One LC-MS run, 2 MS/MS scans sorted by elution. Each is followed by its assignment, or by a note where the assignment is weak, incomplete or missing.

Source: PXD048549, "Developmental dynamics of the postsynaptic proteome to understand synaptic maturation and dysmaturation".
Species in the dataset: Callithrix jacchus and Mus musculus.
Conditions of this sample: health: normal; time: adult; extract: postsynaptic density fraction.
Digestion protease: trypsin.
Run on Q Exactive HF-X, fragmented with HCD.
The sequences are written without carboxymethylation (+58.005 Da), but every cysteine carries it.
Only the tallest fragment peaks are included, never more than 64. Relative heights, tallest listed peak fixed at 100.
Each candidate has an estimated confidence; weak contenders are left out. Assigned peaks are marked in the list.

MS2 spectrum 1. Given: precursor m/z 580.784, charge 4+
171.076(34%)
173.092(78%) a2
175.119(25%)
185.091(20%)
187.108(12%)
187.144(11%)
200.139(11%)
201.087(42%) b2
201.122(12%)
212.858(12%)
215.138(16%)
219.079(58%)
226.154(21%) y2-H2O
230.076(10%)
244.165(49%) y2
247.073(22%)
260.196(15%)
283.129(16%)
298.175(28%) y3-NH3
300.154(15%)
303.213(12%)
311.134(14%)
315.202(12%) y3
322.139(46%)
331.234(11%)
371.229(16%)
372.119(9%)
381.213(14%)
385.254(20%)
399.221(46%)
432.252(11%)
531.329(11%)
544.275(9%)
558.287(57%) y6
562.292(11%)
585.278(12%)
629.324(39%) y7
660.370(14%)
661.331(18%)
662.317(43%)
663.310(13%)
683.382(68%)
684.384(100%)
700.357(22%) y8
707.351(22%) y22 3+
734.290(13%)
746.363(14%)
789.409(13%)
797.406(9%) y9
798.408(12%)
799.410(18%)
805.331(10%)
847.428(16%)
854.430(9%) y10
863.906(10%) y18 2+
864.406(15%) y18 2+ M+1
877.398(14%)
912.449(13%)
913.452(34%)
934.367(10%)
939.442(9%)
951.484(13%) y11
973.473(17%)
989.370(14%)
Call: AEPPKAPEQEQAAPGPAAGGEAPK and a sodium ion in place of a proton (+21.982 Da), position not fixed by the fragments, 40%; anything else, 60%

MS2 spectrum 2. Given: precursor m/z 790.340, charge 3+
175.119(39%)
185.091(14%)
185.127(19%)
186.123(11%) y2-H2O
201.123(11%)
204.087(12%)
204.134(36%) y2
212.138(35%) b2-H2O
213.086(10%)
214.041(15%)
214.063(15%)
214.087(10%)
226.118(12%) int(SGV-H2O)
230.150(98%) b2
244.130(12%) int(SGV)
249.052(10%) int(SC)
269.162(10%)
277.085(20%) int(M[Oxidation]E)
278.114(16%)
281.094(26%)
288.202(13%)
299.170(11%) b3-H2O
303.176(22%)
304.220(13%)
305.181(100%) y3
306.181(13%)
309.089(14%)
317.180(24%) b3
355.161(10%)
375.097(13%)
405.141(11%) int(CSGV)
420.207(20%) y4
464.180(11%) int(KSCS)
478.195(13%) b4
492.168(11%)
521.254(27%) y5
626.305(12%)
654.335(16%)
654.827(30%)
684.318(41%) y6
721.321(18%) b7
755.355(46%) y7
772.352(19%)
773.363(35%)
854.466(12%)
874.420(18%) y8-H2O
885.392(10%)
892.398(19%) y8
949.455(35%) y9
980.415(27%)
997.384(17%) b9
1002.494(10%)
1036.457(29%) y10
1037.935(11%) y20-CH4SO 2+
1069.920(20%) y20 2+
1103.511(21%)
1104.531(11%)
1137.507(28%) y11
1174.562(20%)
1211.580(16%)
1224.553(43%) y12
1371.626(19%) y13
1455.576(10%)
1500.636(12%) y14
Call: TKSCSGVM[Oxidation]EFSTSGHAYTDTGK via the M+1 peak, 99%
Calculated mass: 2366.9995 Da